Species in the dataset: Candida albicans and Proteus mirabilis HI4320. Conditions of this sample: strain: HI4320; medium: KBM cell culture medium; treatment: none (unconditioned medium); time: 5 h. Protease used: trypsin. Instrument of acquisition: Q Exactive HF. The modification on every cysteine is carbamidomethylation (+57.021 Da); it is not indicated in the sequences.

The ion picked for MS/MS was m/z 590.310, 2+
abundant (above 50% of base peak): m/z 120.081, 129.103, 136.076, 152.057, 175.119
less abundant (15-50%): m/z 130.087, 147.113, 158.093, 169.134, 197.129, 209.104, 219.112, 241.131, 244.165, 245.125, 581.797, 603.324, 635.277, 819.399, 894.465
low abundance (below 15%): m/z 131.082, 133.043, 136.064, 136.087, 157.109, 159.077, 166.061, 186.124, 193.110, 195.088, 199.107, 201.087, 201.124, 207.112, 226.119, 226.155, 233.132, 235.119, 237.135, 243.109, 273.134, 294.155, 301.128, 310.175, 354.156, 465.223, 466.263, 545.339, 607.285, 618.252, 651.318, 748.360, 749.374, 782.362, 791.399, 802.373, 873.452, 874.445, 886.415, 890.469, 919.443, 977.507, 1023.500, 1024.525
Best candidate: REGYELAVSR (prob. 0.99)
PTMs: none | Molecular formula: C50H82N16O17 | Calculated monoisotopic mass: 1178.6044 Da | Source protein: Large ribosomal subunit assembly factor BipA (typA, B4EZC1) | Residues: 375-384 | Taxon: Proteus mirabilis
Explained peaks:
136.076 imm(Y)
157.109 y(1)-H2O
158.093 y(1)-NH3
175.119 y(1)
245.125 y(2)-NH3
545.339 y(5)
581.797 parent-NH3++
607.285 a(5)
618.252 b(5)-NH3
635.277 b(5)
748.360 b(6)
791.399 a(7)
802.373 b(7)-NH3
819.399 b(7)
894.465 y(8)
1023.500 y(9)